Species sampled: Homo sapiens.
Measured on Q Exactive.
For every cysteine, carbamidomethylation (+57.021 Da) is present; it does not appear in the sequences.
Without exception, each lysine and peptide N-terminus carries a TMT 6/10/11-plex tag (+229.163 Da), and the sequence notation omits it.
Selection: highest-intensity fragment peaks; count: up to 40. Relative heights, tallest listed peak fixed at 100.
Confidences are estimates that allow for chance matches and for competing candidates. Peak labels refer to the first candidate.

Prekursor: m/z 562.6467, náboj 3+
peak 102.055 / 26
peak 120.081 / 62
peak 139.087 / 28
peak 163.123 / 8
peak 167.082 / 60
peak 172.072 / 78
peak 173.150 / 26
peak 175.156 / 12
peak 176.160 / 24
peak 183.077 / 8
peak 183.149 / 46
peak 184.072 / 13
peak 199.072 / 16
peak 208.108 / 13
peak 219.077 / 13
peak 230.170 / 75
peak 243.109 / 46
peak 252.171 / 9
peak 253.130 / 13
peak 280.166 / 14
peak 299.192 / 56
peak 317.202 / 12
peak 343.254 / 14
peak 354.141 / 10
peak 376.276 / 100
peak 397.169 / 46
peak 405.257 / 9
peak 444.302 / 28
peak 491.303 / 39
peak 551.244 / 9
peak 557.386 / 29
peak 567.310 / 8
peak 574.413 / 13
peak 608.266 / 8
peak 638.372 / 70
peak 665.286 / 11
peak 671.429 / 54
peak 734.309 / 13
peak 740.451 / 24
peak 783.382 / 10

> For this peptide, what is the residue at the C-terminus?
Lysine, symbol K.

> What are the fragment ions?
mz,ion
376.276,y1
491.303,y2
638.372,y3
343.254,b1
444.302,b2
557.386,b3
671.429,b4
740.451,b5-H3PO4
120.081,immonium F
230.170,intact tag

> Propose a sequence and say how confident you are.
LTLNS[Phospho]PIFDK (near certain)